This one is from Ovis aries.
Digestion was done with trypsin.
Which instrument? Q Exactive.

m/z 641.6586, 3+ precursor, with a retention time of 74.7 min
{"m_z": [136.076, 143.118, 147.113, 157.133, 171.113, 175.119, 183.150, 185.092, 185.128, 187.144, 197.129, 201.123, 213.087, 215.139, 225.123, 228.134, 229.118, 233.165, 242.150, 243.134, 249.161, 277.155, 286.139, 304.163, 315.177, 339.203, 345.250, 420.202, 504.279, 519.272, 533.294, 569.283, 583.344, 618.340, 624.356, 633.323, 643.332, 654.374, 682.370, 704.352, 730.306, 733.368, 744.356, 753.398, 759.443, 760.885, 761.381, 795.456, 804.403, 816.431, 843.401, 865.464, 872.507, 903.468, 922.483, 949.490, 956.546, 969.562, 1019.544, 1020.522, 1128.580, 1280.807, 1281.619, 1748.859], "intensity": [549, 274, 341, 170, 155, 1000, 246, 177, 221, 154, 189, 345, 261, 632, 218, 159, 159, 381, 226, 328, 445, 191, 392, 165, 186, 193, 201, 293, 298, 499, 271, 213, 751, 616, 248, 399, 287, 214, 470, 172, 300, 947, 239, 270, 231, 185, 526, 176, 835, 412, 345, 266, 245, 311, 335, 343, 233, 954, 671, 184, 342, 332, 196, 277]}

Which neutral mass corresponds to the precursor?
1921.954 Da = 3 × (m/z − 1.00728).

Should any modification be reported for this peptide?
The answer is no.

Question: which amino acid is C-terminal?
R, that is, arginine.

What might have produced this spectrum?
* LYTLQDGTQVADVVMNR, probability 0.99

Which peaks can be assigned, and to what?
y1 175.119
y6 733.368
y7 804.403
y5 618.340
Imm-Y 136.076
y4 519.272
a2 249.161
VAD internal 286.139
y8 903.468
y3 420.202
b16 1748.859
b2 277.155